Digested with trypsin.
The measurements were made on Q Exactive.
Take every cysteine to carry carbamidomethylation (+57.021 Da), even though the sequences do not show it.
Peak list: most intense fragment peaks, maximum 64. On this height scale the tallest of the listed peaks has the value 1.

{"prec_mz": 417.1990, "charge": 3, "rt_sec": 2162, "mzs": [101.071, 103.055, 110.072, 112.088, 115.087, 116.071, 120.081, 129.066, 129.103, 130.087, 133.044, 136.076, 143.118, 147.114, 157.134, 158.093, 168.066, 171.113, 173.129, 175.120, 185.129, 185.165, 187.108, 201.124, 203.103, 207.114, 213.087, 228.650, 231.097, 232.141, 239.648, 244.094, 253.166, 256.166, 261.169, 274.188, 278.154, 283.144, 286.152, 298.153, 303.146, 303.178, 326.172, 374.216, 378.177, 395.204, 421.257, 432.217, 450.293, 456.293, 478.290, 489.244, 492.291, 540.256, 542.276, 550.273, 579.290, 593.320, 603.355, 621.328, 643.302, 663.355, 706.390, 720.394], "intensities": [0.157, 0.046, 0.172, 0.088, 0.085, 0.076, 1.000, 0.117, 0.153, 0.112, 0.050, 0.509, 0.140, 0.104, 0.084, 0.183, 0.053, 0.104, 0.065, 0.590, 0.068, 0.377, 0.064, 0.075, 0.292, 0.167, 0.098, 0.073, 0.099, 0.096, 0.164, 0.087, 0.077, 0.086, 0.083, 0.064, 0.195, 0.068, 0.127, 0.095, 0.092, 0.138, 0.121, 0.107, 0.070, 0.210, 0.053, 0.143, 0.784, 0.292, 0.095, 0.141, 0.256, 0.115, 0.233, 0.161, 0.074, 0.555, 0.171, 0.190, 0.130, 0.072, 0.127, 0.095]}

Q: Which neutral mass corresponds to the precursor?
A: The expression (m/z − 1.00728) × 3 evaluates to 1248.575 Da.

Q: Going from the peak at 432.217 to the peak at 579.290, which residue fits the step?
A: A residue mass of 147.068, that of phenylalanine (F), matches the observed gap of 147.073.

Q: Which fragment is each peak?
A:
ion	m/z
immonium Q	101.071
immonium R-NH3	112.088
immonium F	120.081
immonium Y	136.076
y1-NH3	158.093
y1	175.120
y2-NH3	286.152
b2-NH3	303.146
y2	303.178
y3	432.217
b4	540.256
y4	579.290

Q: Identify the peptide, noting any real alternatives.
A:
1) YRYGMFEQR 0.99
Likely co-fragmented peptide: LRAHDLFYGR [z=3] - y2 232.141, y3 395.204, b4 478.290, y4 542.276, b5 593.320